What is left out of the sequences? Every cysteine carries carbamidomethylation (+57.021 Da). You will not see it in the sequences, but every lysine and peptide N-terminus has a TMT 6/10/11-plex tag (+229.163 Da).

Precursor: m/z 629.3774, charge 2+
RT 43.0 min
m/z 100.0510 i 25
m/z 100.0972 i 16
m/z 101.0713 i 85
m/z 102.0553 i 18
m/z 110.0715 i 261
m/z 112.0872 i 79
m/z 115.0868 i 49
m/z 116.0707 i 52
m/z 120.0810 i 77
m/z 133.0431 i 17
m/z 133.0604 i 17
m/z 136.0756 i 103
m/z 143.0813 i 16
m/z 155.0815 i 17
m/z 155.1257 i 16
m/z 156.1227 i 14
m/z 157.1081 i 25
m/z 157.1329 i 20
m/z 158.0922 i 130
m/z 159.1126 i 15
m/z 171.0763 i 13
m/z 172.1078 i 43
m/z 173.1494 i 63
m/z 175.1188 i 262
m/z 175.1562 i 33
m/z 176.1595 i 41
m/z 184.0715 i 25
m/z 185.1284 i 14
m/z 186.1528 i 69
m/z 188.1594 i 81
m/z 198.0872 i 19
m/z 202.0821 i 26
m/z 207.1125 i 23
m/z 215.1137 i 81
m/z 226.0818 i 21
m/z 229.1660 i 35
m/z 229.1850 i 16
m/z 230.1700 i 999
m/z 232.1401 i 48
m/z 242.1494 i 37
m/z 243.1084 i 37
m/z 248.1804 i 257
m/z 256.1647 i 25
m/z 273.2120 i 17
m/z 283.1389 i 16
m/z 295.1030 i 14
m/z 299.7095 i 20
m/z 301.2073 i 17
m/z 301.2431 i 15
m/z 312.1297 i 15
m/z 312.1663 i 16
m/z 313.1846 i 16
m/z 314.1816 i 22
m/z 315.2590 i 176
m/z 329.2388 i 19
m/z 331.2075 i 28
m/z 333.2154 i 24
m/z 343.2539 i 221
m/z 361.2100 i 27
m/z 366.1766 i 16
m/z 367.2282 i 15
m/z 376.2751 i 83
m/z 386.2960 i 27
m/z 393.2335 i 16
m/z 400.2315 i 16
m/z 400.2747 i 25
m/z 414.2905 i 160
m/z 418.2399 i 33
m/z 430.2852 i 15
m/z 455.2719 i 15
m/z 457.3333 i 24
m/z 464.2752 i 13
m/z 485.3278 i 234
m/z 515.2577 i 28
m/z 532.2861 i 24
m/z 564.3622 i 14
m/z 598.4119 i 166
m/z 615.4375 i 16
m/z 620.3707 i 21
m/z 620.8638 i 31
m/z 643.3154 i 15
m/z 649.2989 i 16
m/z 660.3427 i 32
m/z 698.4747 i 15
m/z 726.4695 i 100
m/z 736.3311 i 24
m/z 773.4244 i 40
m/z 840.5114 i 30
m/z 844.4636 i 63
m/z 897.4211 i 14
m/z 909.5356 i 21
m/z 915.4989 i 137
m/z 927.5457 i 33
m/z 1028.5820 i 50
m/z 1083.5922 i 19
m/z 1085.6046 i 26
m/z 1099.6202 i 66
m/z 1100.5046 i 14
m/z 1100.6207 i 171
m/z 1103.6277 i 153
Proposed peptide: LAALQNSVGR
Probability: 99%
Modifications: only the fixed ones; Elemental formula: C51[13C]4H97N16[15N]O16; Precursor mass error: -0.1 ppm; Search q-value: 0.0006; Protein: Fibulin-7 (FBLN7, Q53RD9); Location: 62-71; Species: Homo sapiens; Neutral mass: 1256.740 Da; Residues the ladder does not order: none
Assignments:
mz,ion
101.07,Imm-Q
112.09,Imm-R-NH3
157.11,y1-H2O
158.09,y1-NH3
175.12,y1
215.11,y2-NH3
230.17,intact tag
232.14,y2
256.16,int(AAL)
313.18,int(ALQ)
314.18,y3-NH3
315.26,a1
331.21,y3
343.25,b1
386.30,a2
400.23,y4-H2O
414.29,b2
418.24,y4
457.33,a3
485.33,b3
515.26,y5-NH3
532.29,y5
598.41,b4
620.37,precursor-H2O²⁺
620.86,precursor-NH3²⁺
643.32,y6-NH3
660.34,y6
698.47,a5
726.47,b5
773.42,y7
840.51,b6
844.46,y8
909.54,b7-H2O
915.50,y9
927.55,b7

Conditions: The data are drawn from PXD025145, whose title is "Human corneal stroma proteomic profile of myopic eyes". Organism: Homo sapiens. Protease for the digest: trypsin. The fragmentation method was HCD, and the measurements were made on Q Exactive.